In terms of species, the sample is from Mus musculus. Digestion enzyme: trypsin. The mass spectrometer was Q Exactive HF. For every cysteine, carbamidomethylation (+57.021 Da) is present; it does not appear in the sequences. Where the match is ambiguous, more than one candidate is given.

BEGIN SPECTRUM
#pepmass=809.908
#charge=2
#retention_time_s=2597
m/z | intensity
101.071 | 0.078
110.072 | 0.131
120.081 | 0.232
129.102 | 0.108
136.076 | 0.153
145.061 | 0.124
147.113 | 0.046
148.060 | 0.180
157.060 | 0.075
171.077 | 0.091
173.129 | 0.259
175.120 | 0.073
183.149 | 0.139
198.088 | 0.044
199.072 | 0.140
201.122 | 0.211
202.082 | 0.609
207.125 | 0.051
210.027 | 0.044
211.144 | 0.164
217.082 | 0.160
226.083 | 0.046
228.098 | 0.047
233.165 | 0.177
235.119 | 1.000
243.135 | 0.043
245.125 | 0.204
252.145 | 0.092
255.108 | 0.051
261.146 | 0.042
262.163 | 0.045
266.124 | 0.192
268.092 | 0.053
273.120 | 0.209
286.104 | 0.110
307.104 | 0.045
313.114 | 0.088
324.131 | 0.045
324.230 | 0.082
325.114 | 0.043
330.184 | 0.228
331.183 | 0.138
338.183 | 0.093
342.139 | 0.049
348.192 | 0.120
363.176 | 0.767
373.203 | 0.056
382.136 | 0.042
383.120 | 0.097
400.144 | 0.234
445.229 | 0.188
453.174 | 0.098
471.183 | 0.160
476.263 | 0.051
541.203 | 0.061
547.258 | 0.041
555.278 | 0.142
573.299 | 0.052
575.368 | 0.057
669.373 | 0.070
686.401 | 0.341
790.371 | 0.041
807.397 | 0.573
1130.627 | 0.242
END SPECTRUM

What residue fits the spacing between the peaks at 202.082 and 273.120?
The spacing comes out at 71.038. That corresponds to alanine (A), residue mass 71.037.

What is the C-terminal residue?
E, glutamate.

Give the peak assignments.
101.07 -> imm. Q; 110.07 -> imm. H; 145.06 -> b2; 148.06 -> y1; 202.08 -> b3; 243.14 -> y2-H2O; 245.13 -> a4; 255.11 -> b4-H2O; 261.15 -> y2; 273.12 -> b4; 324.23 -> int(PLL); 342.14 -> b5-H2O; 363.18 -> int(PHQ); 445.23 -> y4; 471.18 -> b6-H2O; 476.26 -> int(LPHQ); 555.28 -> y5-H2O; 573.30 -> y5; 686.40 -> int(PLLPHQ); 790.37 -> y7-NH3; 807.40 -> y7; 1130.63 -> y10

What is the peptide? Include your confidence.
SGGASEPLLPHQPSLE
Certainty: firm, 99%
Competing matches: nothing close

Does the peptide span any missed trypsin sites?
No.

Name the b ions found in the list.
b2, b3 and b4.

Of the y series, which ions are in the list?
y1, y2, y4, y5, y7 and y10.